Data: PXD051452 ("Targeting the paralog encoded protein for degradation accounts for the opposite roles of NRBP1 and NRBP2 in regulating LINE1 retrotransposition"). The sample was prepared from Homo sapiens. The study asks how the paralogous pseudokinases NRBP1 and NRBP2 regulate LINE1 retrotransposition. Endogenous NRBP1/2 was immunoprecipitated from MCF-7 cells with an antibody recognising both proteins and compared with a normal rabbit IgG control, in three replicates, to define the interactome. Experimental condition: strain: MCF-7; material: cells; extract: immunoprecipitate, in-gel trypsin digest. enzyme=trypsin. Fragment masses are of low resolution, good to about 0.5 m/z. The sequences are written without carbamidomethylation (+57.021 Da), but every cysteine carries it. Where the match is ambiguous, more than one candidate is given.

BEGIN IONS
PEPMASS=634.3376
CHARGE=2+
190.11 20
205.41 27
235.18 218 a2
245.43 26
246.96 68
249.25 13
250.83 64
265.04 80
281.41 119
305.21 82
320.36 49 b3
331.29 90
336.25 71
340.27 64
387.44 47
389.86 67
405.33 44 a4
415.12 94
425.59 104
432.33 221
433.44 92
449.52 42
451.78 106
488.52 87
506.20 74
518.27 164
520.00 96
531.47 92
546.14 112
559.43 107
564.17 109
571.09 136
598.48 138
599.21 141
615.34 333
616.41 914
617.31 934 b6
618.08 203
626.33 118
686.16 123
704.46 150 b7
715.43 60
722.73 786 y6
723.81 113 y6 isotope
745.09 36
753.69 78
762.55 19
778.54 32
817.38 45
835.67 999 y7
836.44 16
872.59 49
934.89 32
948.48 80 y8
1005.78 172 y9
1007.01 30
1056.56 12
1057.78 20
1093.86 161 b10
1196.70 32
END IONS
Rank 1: N[+0.9840]FGLIASFLER
Posterior probability: 0.99
Also possible: none close
Modifications: deamidation on N1 | Chemical formula: C59H90N14O17 | Monoisotopic mass: 1266.6608 Da | Intensity explained: 43% | Backbone bonds with an ion: 7 of 10 | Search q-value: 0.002 | Protein's organism: Homo sapiens